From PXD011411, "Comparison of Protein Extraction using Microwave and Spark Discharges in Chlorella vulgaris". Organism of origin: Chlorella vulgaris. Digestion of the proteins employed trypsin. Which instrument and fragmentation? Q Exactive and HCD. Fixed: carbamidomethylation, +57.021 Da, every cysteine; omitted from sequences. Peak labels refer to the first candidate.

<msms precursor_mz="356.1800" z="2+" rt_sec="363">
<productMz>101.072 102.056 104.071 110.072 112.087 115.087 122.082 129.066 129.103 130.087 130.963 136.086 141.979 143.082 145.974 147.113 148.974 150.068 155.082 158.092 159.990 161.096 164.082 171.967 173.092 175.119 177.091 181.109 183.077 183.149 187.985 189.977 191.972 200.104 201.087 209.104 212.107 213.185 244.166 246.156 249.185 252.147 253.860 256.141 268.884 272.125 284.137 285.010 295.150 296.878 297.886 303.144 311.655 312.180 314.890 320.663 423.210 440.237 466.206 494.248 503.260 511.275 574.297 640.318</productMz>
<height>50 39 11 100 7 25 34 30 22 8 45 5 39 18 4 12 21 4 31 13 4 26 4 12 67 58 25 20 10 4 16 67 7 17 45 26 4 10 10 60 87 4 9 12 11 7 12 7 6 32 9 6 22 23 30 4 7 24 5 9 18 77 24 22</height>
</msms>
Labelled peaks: 110.07 -> imm. H, 246.16 -> y(2), 175.12 -> y(1), 209.10 -> b(2), 574.30 -> y(6), 181.11 -> a(2), 503.26 -> y(5), 158.09 -> y(1)-NH3, 112.09 -> imm. R-NH3, 466.21 -> b(5), 252.15 -> a(3)
Proposed sequence: HAAADAR
Match probability: 90%
Mass error: -0.8 ppm; Bond coverage: 4 of 6; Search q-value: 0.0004; Observed mass: 710.345 Da; Order taken from the database: A3-D5